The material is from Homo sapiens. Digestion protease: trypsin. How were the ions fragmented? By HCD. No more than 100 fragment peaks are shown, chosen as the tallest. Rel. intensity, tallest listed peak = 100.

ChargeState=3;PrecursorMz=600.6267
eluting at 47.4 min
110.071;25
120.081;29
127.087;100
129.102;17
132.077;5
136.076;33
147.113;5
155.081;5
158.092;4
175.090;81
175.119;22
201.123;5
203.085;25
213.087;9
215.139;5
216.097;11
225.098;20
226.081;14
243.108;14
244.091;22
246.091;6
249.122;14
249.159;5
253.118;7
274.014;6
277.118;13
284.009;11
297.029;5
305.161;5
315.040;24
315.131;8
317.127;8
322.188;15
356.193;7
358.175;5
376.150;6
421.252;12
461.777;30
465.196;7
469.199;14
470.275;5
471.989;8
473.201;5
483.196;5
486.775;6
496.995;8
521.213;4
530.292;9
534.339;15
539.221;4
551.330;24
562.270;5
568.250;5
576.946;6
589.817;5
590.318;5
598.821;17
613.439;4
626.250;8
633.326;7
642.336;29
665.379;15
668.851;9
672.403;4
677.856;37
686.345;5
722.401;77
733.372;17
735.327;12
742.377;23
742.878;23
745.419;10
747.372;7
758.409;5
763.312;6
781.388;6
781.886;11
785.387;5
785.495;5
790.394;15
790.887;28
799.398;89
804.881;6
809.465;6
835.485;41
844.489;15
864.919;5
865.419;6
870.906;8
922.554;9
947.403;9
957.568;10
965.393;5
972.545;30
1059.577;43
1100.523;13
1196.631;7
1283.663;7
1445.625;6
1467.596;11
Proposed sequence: AMNEASHSHLGMLVFR (firm, 99%)
Modified residues: none
Molecular formula: C77H122N24O22S2
Calculated monoisotopic mass: 1798.8607 Da
Matched intensity: 60%
From protein: Chondroitin sulfate N-acetylgalactosaminyltransferase 2 (CSGALNACT2, Q8N6G5)
Measured neutral mass: 1798.858 Da
Fragment matches: 799.398 y14++ | 175.090 a2+ | 722.401 y6+ | 1059.577 y9+ | 835.485 y7+ | 677.856 y12++ | 972.545 y8+ | 120.081 imm(F) | 642.336 y11++ | 790.887 y14-NH3++ | 203.085 b2+ | 110.071 imm(H) | 742.878 y13++ 13C | 742.377 y13++ | 175.119 y1+ | 244.091 internal-NE | 225.098 internal-SH | 733.372 y13-H2O++ | 598.821 y10++ | 790.394 y14-H2O++ | 534.339 y4+ | 322.188 y2+ | 665.379 y5+ | 226.081 internal-NE-H2O | 421.252 y3+ | 216.097 internal-NE-CO | 530.292 y9++ | 668.851 y12-H2O++ | 317.127 b3+ | 315.131 internal-NEA | 1283.663 y11+ | 633.326 y11-H2O++ | 1196.631 y10+ | 865.419 y15++ 13C | 246.091 internal-MN | 576.946 y15+++ | 486.775 y8++ | 305.161 y2-NH3+ | 483.196 b9++ | 590.318 y10-H2O++ 13C | 965.393 b9+ | 589.817 y10-H2O++ | 568.250 b11++ | 864.919 y15++ | 158.092 y1-NH3+